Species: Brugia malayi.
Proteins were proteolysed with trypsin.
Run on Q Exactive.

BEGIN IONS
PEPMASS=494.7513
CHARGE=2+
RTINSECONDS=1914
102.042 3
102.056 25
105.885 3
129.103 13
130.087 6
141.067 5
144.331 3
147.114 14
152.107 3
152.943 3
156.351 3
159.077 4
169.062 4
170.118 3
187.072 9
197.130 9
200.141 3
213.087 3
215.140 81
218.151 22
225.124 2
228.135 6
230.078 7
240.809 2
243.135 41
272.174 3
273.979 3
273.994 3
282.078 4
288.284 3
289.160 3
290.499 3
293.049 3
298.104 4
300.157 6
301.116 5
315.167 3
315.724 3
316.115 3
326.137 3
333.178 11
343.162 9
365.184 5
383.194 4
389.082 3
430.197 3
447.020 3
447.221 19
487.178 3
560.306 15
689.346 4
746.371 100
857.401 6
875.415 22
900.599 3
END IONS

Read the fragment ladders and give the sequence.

The precursor m/z of 494.7513 at charge 2+ translates to a neutral mass of 987.488 Da.

Here is the y series, read from the C-terminus and starting from water plus a proton (19.018):
y1 147.114: +128.096 = K
y2 218.151: +71.037 = A
y3 333.178: +115.027 = D
y4 447.221: +114.043 = N
y5 560.306: +113.085 = L/I
y6 689.346: +129.040 = E
y7 746.371: +57.025 = G
y8 875.415: +129.044 = E
What is left from the last y ion to MH+: 113.08 = L/I

b-ion ladder, read starting at the N-terminus, from a single proton (1.007):
b2 243.135: +242.128 = possibly E + L/I, or K + N (order not shown)
b3 300.157: +57.022 = G

Record: peptide LEGEINDAK, matched; mass 987.487 Da, calculated. The ladders do not distinguish L from I.

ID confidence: very strong, 99%
Assignments:
E immonium 102.056
y1-H2O 129.103
y1-NH3 130.087
y1 147.114
internal EG-CO 159.077
internal EG-H2O 169.062
internal EG 187.072
y2-H2O 200.141
a2 215.140
y2 218.151
b2-H2O 225.124
internal IN 228.135
internal ND 230.078
b2 243.135
internal EGE-H2O 298.104
b3 300.157
internal NDA 301.116
y3-H2O 315.167
internal EGE 316.115
y3 333.178
internal IND 343.162
y4-NH3 430.197
y4 447.221
y5 560.306
y6 689.346
y7 746.371
y8-H2O 857.401
y8 875.415